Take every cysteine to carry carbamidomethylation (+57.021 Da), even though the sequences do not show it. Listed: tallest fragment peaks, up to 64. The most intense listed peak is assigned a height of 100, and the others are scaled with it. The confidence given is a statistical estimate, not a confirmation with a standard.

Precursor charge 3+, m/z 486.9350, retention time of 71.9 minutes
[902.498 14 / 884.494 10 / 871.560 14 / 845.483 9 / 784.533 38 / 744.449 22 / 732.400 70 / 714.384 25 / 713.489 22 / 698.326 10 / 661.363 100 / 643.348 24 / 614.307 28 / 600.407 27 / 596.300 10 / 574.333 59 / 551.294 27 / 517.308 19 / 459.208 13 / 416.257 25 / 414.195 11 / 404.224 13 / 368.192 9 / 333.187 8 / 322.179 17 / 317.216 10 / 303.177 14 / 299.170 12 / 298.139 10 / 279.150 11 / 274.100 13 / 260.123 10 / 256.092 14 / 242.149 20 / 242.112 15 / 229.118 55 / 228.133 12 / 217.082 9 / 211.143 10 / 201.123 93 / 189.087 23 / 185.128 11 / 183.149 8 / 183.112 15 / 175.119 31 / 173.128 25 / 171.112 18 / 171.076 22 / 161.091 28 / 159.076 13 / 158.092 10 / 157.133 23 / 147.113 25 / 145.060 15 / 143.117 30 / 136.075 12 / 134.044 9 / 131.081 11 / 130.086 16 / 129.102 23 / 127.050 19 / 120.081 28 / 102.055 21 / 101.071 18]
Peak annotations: {"y1": 175.119, "y2": 303.177, "y3": 416.257, "y4": 517.308, "y5": 574.333, "y6": 661.363, "y7": 732.400, "y8": 845.483, "y9": 902.498, "b2": 229.118, "b6": 614.307, "y1-NH3": 158.092, "y6-H2O": 643.348, "y6-H2O 2+": 322.179, "y7-H2O": 714.384, "y9-H2O": 884.494, "b3-H2O": 298.139, "b6-H2O": 596.300, "a2": 201.123, "internal-AS-CO": 131.081, "internal-GL-CO": 143.117, "internal-LA-CO": 157.133, "internal-AS": 159.076, "internal-GL": 171.112, "internal-LA": 185.128, "internal-ES-CO": 189.087, "internal-ES": 217.082, "internal-LQ": 242.149, "internal-LQG": 299.170, "Imm-Q": 101.071, "Imm-E": 102.055}
Putative peptide: VESLQGLASGTIQR
Conf.: 99%
PTMs: none | Precursor mass error: -0.4 ppm | Intensity explained: 60% | Taxon: Marchantia polymorpha | Observed mass: 1457.783 Da | Order not fixed by the main ion series: V1-E2, S3-Q5
Further peaks fit a co-eluting peptide: GSEVADSIM(+15.99)FATGR/3 at m/z 486.23, with b2 145.060, b3 274.100, y3 333.187, y4 404.224, y5 551.294, y6 698.326

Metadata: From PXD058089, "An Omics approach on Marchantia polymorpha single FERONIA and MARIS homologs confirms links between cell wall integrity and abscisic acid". This one is from Marchantia polymorpha. Experimental condition: run type: fraction series; material: thallus with rhizoids; pooled conditions: Tak-1, Tak-2, Mpfer-1, Mpmri-1; extract: strong cation exchange fractionation; fraction: SCX fraction 5. Protein digestion was performed with trypsin. Precursors were fragmented using HCD; instrument: Q Exactive Plus.